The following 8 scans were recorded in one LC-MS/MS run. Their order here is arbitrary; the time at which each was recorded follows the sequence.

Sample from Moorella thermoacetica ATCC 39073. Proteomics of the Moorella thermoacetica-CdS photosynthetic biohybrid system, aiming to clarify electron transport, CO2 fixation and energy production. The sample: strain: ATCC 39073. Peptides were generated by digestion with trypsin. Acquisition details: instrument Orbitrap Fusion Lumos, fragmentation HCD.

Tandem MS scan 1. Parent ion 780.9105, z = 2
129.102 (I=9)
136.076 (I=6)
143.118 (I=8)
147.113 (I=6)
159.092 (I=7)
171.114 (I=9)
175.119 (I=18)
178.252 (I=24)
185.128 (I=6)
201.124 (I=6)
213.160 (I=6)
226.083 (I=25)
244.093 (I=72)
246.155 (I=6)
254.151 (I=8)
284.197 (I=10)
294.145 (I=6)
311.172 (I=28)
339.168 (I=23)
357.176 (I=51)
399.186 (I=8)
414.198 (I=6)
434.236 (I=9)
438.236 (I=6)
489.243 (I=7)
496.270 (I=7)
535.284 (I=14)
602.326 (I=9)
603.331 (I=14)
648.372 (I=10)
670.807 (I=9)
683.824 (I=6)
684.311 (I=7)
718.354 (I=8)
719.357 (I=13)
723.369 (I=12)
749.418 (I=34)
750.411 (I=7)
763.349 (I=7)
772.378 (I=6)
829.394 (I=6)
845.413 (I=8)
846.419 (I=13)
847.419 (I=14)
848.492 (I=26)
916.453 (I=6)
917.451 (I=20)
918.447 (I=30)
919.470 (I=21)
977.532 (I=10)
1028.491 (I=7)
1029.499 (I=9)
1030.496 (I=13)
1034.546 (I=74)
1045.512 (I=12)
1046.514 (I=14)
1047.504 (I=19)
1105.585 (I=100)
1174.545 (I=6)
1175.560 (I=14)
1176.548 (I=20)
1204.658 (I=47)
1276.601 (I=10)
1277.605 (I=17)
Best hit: ENIVAGEVTLTGTTR (90%)
Identified fragments:
m/z 143.12: internal VA-CO
m/z 171.11: internal VA
m/z 175.12: y1+
m/z 201.12: internal VT
m/z 213.16: internal IV
m/z 226.08: b2-H2O+
m/z 244.09: b2+
m/z 284.20: internal IVA
m/z 339.17: b3-H2O+
m/z 357.18: b3+
m/z 434.24: y4+
m/z 438.24: b4-H2O+
m/z 535.28: y5+
m/z 648.37: y6+
m/z 749.42: y7+
m/z 848.49: y8+
m/z 977.53: y9+
m/z 1034.55: y10+
m/z 1105.59: y11+
m/z 1204.66: y12+
Recorded at 59.6 min

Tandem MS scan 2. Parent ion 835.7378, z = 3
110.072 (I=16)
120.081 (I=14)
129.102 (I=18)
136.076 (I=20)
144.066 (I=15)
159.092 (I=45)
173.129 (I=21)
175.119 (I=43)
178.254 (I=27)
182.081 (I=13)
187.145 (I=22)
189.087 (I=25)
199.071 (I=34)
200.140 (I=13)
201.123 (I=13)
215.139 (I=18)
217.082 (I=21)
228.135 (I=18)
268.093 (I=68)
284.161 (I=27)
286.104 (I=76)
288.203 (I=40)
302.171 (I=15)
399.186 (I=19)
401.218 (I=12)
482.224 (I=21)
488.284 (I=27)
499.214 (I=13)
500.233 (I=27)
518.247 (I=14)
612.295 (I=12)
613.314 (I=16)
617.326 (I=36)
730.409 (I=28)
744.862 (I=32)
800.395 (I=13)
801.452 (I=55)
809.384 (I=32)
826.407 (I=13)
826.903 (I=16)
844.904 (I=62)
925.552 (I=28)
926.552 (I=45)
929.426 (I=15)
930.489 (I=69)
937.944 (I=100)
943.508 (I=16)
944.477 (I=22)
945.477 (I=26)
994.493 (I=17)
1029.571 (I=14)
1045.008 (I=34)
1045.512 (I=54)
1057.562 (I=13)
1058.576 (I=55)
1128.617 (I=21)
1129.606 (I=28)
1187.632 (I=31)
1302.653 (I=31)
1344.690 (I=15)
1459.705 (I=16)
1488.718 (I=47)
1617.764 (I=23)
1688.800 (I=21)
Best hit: DTSITIWAEGEDEKEAIEALER (99%)
Identified fragments:
m/z 159.09: imm(W)
m/z 173.13: internal SI-CO
m/z 175.12: y1+
m/z 187.15: internal IT-CO
m/z 189.09: a2+
m/z 199.07: b2-H2O+
m/z 201.12: internal SI
m/z 215.14: internal IT
m/z 217.08: b2+
m/z 284.16: internal TSI-H2O
m/z 286.10: b3-H2O+
m/z 302.17: internal TSI
m/z 399.19: b4-H2O+
m/z 401.22: internal TIW
m/z 488.28: y4+
m/z 500.23: b5-H2O+
m/z 518.25: b5+
m/z 613.31: b6-H2O+
m/z 617.33: y5+
m/z 730.41: y6+
m/z 744.86: y13++
m/z 801.45: y7+
m/z 809.38: y14++
m/z 844.90: y15++
m/z 929.43: y16-NH3++
m/z 930.49: y8+
m/z 937.94: y16++
m/z 994.49: y17++
m/z 1045.01: y18++
m/z 1045.51: y18++ 13C
m/z 1058.58: y9+
m/z 1187.63: y10+
m/z 1302.65: y11+
m/z 1488.72: y13+
m/z 1617.76: y14+
m/z 1688.80: y15+
Recorded at 104.2 min

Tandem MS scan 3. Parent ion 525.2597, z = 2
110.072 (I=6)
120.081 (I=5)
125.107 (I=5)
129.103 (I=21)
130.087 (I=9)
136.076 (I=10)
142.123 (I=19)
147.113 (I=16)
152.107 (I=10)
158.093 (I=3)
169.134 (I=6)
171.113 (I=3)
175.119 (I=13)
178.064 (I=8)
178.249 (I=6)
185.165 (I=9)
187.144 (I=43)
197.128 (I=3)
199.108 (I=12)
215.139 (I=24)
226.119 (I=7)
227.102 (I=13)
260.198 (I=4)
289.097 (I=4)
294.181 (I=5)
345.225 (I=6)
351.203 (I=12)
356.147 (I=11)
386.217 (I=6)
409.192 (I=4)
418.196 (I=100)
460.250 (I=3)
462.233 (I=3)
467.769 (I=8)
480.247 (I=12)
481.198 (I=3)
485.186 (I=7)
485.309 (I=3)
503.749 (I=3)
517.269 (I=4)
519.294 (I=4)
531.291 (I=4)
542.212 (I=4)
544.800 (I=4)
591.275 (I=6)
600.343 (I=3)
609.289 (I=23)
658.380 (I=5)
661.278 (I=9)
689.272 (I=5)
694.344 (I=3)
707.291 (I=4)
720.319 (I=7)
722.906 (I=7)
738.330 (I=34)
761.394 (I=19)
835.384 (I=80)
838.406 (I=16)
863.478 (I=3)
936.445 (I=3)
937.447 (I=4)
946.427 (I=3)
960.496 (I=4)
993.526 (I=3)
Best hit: LTPEEEGFK (99%)
Identified fragments:
m/z 120.08: imm(F)
m/z 129.10: y1-H2O+
m/z 130.09: y1-NH3+
m/z 147.11: y1+
m/z 171.11: internal TP-CO
m/z 187.14: a2+
m/z 197.13: b2-H2O+
m/z 199.11: internal TP
m/z 215.14: b2+
m/z 227.10: internal PE
m/z 294.18: y2+
m/z 351.20: y3+
m/z 356.15: internal PEE
m/z 409.19: y7-H2O++
m/z 418.20: y7++
m/z 462.23: y4-H2O+
m/z 480.25: y4+
m/z 485.19: internal PEEE
m/z 542.21: internal PEEEG
m/z 591.28: y5-H2O+
m/z 609.29: y5+
m/z 720.32: y6-H2O+
m/z 738.33: y6+
m/z 835.38: y7+
Probably co-isolated: LVGSYADAVR (2+), giving y1+ 175.12, y3+ 345.23, y4+ 460.25, y5+ 531.29, y8+ 838.41
Recorded at 30.5 min

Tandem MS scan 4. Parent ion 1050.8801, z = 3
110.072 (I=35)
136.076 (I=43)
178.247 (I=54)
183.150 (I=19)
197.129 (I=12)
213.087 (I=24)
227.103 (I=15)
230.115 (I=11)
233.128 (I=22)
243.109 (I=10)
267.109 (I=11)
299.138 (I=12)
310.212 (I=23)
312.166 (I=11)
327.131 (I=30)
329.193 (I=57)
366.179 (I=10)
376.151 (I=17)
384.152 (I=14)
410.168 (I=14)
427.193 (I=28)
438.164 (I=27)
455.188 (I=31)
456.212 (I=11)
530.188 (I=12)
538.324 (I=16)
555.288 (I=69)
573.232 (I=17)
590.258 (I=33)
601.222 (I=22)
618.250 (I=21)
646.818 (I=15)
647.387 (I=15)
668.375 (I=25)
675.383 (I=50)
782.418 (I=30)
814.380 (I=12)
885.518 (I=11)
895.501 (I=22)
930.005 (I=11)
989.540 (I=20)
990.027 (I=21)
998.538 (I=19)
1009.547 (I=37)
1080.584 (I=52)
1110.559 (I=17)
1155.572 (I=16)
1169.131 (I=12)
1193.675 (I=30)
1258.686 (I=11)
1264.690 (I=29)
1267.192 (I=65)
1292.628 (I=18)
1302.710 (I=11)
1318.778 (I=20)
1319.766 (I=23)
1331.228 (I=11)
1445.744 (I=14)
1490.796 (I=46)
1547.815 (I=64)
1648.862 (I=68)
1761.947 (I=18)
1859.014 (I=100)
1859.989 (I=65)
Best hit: YPDNGAPVLVEHPITGPEALANLNLPEPGR (99%)
Identified fragments:
m/z 110.07: imm(H)
m/z 136.08: imm(Y)
m/z 197.13: internal PV
m/z 213.09: internal PD
m/z 227.10: internal PE
m/z 233.13: a2+
m/z 243.11: b2-H2O+
m/z 267.11: internal EH
m/z 310.21: internal PVL
m/z 312.17: y3-NH3+
m/z 327.13: internal PDN
m/z 329.19: y3+
m/z 366.18: internal VEH
m/z 376.15: b3+
m/z 384.15: internal PDNG
m/z 455.19: internal PDNGA
m/z 530.19: b5-NH3+
m/z 538.32: internal PVLVE
m/z 555.29: y5+
m/z 590.26: a6+
m/z 601.22: b6-NH3+
m/z 618.25: b6+
m/z 646.82: b12++
m/z 668.38: y6+
m/z 675.38: internal PVLVEH
m/z 782.42: y7+
m/z 814.38: b8+
m/z 895.50: y8+
m/z 930.01: y18++
m/z 989.54: y19-H2O++
m/z 990.03: y19-NH3++
m/z 998.54: y19++
m/z 1009.55: y9+
m/z 1080.58: y10+
m/z 1155.57: b11+
m/z 1169.13: y22++
m/z 1193.68: y11+
m/z 1258.69: y24-NH3++
m/z 1264.69: y12+
m/z 1267.19: y24++
m/z 1292.63: b12+
m/z 1302.71: y25++
m/z 1331.23: y26++
m/z 1445.74: y28++
m/z 1490.80: y14+
m/z 1547.82: y15+
m/z 1648.86: y16+
m/z 1761.95: y17+
m/z 1859.01: y18+
Recorded at 97.5 min

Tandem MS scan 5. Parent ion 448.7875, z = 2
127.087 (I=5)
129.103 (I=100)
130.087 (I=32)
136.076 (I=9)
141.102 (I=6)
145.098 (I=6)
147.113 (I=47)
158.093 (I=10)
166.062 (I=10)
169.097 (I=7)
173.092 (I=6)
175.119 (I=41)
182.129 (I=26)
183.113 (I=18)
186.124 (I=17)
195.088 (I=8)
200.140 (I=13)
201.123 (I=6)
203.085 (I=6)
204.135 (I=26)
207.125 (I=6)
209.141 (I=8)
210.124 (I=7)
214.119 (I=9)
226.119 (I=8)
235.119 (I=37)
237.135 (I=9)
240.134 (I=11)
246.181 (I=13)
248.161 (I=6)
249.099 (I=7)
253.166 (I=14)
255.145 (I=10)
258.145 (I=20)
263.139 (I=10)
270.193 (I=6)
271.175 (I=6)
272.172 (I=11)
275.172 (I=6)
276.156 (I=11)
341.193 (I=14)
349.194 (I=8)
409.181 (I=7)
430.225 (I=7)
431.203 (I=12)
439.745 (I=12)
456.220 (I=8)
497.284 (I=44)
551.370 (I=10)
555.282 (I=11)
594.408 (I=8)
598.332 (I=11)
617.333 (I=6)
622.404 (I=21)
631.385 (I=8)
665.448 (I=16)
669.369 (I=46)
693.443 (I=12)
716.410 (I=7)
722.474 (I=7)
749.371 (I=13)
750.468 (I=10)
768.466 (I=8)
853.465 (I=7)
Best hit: IRPALAAGK (99%)
Identified fragments:
m/z 129.10: y1-H2O+
m/z 130.09: y1-NH3+
m/z 147.11: y1+
m/z 186.12: y2-H2O+
m/z 204.14: y2+
m/z 253.17: b2-NH3+
m/z 258.15: y3-NH3+
m/z 270.19: b2+
m/z 275.17: y3+
m/z 551.37: b5+
m/z 594.41: a6+
m/z 622.40: b6+
m/z 665.45: a7+
m/z 693.44: b7+
m/z 722.47: a8+
m/z 750.47: b8+
Recorded at 12.2 min

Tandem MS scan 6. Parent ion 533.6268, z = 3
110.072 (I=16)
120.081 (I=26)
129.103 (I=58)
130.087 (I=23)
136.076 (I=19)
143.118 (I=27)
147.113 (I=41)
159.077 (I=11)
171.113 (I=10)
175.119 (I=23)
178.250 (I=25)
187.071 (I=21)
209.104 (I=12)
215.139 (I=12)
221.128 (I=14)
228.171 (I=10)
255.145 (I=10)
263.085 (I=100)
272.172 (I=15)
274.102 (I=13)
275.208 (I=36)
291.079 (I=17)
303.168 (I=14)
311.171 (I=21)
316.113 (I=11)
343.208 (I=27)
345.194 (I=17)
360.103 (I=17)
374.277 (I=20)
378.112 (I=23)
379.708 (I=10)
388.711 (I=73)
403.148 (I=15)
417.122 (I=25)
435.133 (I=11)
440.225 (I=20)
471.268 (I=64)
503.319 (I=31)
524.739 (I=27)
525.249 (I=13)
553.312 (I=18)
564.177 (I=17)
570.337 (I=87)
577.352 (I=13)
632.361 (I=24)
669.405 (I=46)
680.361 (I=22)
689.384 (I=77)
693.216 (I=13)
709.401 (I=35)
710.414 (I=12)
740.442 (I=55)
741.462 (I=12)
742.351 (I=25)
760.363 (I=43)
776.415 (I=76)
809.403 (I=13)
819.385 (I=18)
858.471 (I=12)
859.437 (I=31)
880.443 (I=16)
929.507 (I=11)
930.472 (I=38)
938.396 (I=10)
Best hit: THTVYTGVAVVQAPR (99%)
Identified fragments:
m/z 110.07: imm(H)
m/z 136.08: imm(Y)
m/z 175.12: y1+
m/z 255.15: y2-NH3+
m/z 272.17: y2+
m/z 343.21: y3+
m/z 471.27: y4+
m/z 553.31: y5-NH3+
m/z 570.34: y5+
m/z 669.41: y6+
m/z 740.44: y7+
m/z 742.35: b7-H2O+
m/z 760.36: b7+
m/z 859.44: b8+
m/z 930.47: b9+
Recorded at 35.8 min

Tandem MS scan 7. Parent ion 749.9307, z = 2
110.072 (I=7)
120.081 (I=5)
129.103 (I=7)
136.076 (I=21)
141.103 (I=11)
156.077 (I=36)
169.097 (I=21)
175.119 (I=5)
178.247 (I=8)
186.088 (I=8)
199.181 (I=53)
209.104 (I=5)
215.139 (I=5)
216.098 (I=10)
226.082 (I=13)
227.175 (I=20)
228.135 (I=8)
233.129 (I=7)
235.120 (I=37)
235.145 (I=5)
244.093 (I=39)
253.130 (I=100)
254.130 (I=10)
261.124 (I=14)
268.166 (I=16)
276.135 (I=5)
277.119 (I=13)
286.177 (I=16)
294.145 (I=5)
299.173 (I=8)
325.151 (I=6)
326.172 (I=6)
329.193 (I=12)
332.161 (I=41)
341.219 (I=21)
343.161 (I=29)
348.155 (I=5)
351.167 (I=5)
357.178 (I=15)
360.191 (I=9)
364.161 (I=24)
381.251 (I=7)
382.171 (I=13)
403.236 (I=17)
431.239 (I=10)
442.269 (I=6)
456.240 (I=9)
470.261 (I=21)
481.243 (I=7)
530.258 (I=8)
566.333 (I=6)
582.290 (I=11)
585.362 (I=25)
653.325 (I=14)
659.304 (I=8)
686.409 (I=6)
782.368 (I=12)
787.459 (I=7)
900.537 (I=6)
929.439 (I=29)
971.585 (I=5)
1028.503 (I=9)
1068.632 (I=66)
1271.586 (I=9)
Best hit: APYVPALTTPVEIK (99%)
Identified fragments:
m/z 129.10: y1-H2O+
m/z 136.08: imm(Y)
m/z 141.10: a2+
m/z 169.10: b2+
m/z 268.17: internal VPA
m/z 286.18: internal ALT
m/z 326.17: internal PVE
m/z 332.16: b3+
m/z 360.19: internal PYV
m/z 381.25: internal VPAL
m/z 585.36: y5+
m/z 686.41: y6+
m/z 787.46: y7+
m/z 900.54: y8+
m/z 971.59: y9+
m/z 1068.63: y10+
Recorded at 76.0 min

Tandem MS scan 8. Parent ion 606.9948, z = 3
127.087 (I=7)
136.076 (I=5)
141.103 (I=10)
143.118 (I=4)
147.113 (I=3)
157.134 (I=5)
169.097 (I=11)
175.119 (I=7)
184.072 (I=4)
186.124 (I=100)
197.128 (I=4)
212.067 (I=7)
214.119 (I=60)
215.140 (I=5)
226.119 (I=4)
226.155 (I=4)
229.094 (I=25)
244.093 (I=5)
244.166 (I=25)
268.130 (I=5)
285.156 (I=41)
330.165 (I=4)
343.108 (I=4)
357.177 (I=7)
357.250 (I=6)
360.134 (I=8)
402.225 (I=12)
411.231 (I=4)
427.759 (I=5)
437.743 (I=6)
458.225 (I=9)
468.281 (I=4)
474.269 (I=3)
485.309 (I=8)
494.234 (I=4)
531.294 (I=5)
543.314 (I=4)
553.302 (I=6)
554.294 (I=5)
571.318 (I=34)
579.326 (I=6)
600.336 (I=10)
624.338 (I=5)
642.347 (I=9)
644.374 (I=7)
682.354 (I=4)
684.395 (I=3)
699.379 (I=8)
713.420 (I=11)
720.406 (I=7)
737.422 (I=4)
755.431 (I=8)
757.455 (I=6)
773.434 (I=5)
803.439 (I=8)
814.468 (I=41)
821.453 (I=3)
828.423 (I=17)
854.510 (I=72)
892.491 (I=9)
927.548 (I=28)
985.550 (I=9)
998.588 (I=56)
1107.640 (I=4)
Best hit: HLEGGILTAVEQPGLER (99%)
Identified fragments:
m/z 175.12: y1+
m/z 402.23: b8-H2O++
m/z 411.23: b8++
m/z 437.74: b9-H2O++
m/z 474.27: y4+
m/z 494.23: b5+
m/z 554.29: y5-NH3+
m/z 571.32: y5+
m/z 682.35: y6-NH3+
m/z 699.38: y6+
m/z 720.41: b7+
m/z 803.44: b8-H2O+
m/z 821.45: b8+
m/z 828.42: y7+
m/z 892.49: b9+
Probably co-isolated: NVAITLDQLPK (2+), giving y1+ 147.11, b2+ 214.12, y2+ 244.17, b3+ 285.16, y3+ 357.25, y4+ 485.31, y5+ 600.34, y6+ 713.42, y7+ 814.47, y8+ 927.55, y9+ 998.59
Recorded at 66.8 min